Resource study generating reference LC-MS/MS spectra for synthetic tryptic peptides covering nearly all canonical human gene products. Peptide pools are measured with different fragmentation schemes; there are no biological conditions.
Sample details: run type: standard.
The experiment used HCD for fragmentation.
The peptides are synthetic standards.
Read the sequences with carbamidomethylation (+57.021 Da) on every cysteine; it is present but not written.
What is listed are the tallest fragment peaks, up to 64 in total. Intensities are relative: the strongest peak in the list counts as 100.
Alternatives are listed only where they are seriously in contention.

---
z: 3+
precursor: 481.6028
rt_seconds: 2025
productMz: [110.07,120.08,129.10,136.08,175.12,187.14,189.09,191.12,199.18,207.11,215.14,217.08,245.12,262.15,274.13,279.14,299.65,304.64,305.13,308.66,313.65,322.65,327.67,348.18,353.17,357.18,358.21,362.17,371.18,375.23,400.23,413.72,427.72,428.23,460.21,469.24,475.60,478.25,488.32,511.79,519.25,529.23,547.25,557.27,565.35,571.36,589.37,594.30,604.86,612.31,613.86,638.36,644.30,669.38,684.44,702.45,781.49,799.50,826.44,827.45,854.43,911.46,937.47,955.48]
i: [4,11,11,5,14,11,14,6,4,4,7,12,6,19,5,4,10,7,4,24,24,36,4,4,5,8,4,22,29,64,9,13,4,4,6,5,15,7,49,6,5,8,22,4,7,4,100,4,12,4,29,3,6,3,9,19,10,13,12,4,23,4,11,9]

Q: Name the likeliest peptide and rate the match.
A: SESRSPPLTLISR
Probability correct: 99%

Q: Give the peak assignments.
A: y5 = 589.37, y3 = 375.23, y4 = 488.32, b6^2 = 322.65, y11^2 = 613.86, b7^2 = 371.18, b6-18^2 = 313.65, b8 = 854.43, b7-18^2 = 362.17, b5 = 547.25, y2 = 262.15, y6 = 702.45, precursor-18^3 = 475.60, y1 = 175.12, a2 = 189.09, y7 = 799.50, b2 = 217.08, y11-18^2 = 604.86, a8 = 826.44, int(LT-28) = 187.14, b9-18 = 937.47, y7-18 = 781.49, y6-18 = 684.44, b9 = 955.48, b5-18 = 529.23, int(LT) = 215.14, b9^2 = 478.25, y2-17 = 245.12, b6 = 644.30, b4 = 460.21, a5 = 519.25, b9-18^2 = 469.24, b5^2 = 274.13, y5-18 = 571.36, int(SRSP) = 428.23, y3-17 = 358.21, b8^2 = 427.72, y12-18^2 = 669.38